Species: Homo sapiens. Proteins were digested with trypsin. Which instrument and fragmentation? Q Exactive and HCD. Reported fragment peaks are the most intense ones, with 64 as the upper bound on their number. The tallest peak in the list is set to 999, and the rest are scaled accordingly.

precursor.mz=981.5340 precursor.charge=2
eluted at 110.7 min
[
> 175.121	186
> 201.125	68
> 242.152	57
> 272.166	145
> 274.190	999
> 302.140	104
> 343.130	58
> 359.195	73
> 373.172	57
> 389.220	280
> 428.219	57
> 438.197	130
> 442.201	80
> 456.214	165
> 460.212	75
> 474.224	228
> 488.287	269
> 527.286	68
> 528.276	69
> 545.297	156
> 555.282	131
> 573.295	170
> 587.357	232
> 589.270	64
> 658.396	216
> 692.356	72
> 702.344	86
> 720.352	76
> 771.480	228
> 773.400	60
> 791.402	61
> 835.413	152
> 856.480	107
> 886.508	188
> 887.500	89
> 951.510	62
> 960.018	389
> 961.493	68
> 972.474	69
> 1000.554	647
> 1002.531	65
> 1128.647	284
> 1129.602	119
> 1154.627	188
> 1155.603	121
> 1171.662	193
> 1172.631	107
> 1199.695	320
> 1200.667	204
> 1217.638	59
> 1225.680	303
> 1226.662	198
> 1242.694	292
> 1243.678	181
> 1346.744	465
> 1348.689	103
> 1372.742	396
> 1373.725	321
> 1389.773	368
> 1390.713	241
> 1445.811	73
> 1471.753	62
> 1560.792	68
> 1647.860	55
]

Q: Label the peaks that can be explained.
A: y2 (274.190), y9 (1000.554), y12-NH3 (1372.742), y12 (1389.773), y11 (1242.694), y3 (389.220), y4 (488.287), y5 (587.357), y7 (771.480), b5 (474.224), y6 (658.396), y10 (1171.662), y8 (886.508), y10-NH3 (1154.627), y1 (175.121), b6 (573.295), b5-H2O (456.214), a6 (545.297), b3 (272.166), b6-H2O (555.282), internal SDV (302.140), b4 (359.195), internal IS (201.125), b8 (791.402)

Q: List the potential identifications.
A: TGISDVFAK[+43.0058]NDLAVVDVR (0.90)

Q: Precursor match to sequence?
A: The m/z calculates to 981.5182, so the error is +16.1 ppm.

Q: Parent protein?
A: Nucleolin (NCL, P19338), residues 325 to 342.

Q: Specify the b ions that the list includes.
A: b3, b4, b5, b6 and b8.